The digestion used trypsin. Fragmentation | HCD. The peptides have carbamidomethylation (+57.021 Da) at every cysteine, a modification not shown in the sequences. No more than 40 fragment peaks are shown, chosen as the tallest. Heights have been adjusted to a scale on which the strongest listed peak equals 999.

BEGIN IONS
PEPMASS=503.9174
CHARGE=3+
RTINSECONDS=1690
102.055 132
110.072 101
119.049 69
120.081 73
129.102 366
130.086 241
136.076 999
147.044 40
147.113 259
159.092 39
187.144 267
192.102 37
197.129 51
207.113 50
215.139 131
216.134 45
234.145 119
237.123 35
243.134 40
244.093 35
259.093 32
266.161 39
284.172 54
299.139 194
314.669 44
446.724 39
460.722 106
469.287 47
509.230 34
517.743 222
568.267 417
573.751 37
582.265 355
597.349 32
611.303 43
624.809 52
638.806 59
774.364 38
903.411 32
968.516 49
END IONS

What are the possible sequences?
RRWEYENELSK
Match probability: 0.90
Not ruled out: n/a

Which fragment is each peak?
- imm(E), 102.055
- y(1)-H2O, 129.102
- y(1)-NH3, 130.086
- imm(Y), 136.076
- y(1), 147.113
- imm(W), 159.092
- internal EL-CO, 215.139
- y(2)-H2O, 216.134
- y(2), 234.145
- internal EL, 243.134
- internal EN, 244.093
- b(4)++, 314.669
- b(6)++, 460.722
- b(7)-NH3++, 509.230
- b(7)++, 517.743
- b(8)-NH3++, 573.751
- b(8)++, 582.265
- b(4)-NH3, 611.303
- b(9)++, 638.806
- b(5)-NH3, 774.364
- b(6)-NH3, 903.411

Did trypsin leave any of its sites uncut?
Yes: after R1 and R2 (2 in all).

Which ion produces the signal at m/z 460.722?
m/z 460.722, ion b(6)++, the first 6 residues (RRWEYE), charge 2+.

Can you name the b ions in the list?
b4, b6, b7, b8 and b9.

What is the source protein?
Desmoplakin (Dsp, E9Q557), residues 1352 to 1362.